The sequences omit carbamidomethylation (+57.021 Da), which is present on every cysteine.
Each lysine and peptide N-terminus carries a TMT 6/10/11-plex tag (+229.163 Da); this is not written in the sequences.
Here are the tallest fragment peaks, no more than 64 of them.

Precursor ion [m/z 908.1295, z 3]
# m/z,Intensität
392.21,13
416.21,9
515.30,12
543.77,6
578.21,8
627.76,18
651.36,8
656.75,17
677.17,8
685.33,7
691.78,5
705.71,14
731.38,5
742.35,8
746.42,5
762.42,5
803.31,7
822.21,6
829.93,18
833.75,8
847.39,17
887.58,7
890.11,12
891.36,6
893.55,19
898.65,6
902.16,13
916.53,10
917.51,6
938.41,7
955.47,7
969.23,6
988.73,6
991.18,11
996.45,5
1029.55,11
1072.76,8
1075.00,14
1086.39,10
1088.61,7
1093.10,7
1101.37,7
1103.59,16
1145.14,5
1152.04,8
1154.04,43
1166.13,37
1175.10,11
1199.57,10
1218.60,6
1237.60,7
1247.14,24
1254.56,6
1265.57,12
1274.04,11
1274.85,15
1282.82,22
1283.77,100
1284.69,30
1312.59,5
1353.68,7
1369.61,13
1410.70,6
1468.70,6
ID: GETGPAGRP[+15.9949]GEVGP[+15.9949]P[+15.9949]GP[+15.9949]P[+15.9949]GP[+15.9949]AGEK
Estimated probability: 0.70
Measured neutral mass: 2721.367 Da
Fragment ions: 746.42 -> y5+ | 803.31 -> y6+ | 916.53 -> y7+ | 1029.55 -> y8+ | 515.30 -> y8++ | 1086.39 -> y9+ | 543.77 -> y9++ | 1199.57 -> y10+ | 1312.59 -> y11+ | 656.75 -> y11++ | 1369.61 -> y12+ | 685.33 -> y12++ | 1468.70 -> y13+ | 991.18 -> y18++ | 1075.00 -> y20++ | 1103.59 -> y21++ | 1154.04 -> y22++ | 1218.60 -> y23++ | 416.21 -> b2+ | 742.35 -> b6+ | 955.47 -> b8+ | 1254.56 -> b11+ | 627.76 -> b11++ | 1353.68 -> b12+ | 1410.70 -> b13+ | 705.71 -> b13++ | 762.42 -> b14++ | 847.39 -> b16++ | 1145.14 -> y22-H2O++ | 938.41 -> b8-NH3+ | 1237.60 -> b11-NH3+ | 902.16 -> p-H2O+++ | 917.51 -> y7+ iso1

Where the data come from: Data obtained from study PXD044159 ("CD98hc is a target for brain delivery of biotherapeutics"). Sample from Homo sapiens. Proteolysis was carried out with trypsin. The instrument was Orbitrap Fusion, and the fragmentation method was CID. Fragment m/z values are accurate only to about 0.5.